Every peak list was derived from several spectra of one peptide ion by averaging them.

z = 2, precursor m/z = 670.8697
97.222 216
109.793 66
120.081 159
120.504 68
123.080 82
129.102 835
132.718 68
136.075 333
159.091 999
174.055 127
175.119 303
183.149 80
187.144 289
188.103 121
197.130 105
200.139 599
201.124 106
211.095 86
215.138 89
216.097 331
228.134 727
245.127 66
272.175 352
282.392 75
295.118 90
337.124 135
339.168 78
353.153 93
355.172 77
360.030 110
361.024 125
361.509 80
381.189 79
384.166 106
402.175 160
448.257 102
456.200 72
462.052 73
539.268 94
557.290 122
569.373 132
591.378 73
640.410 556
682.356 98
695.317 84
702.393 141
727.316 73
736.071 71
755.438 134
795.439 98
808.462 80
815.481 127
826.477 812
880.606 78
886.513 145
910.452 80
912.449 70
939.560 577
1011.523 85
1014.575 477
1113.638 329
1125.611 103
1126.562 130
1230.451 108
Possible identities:
#1 NTWIADAPIALR	99%
Formula: C61H97N17O17
Backbone bonds with an ion: 7 of 11
Protein: Penicillin-binding protein 1B (mrcB, P02919)
Location: 530-541
Residues the ladder does not order: N1-T2, P8-L11
Annotated peaks: 159.091 -> imm(W), 175.119 -> y1, 188.103 -> a2, 216.097 -> b2, 384.166 -> b3-H2O, 402.175 -> b3, 569.373 -> y5, 640.410 -> y6, 755.438 -> y7, 808.462 -> y8-H2O, 826.477 -> y8, 939.560 -> y9

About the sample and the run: Biological source: Escherichia coli. Method used for fragmentation: HCD.